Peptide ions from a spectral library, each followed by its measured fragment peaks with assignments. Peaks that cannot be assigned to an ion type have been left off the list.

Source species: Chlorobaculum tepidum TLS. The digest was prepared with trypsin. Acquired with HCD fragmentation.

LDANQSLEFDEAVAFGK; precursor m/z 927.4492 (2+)
peak 186.087 14.63 <AN internal>
peak 186.124 18.54 <y2-18>
peak 187.071 26.87 <DA internal>
peak 187.108 24.86 <y2-17>
peak 201.123 43.63 <a2>
peak 204.134 66.47 <y2>
peak 229.118 73.38 <b2>
peak 243.109 22.98 <NQ internal>
peak 300.156 24.50 <b3>
peak 312.155 13.22 <SLE-18 internal>
peak 316.114 18.52 <DEA internal>
peak 330.164 15.71 <SLE internal>
peak 351.203 65.58 <y3>
peak 392.146 26.84 <EFD internal>
peak 414.199 14.36 <b4>
peak 422.239 100.00 <y4>
peak 463.182 19.37 <FDEA internal>
peak 521.309 30.49 <y5>
peak 592.348 20.03 <y6>
peak 836.410 27.38 <y8>
peak 983.486 45.23 <y9>
peak 1112.527 47.70 <y10>
peak 1225.602 18.99 <y11>
Est. probability: 0.99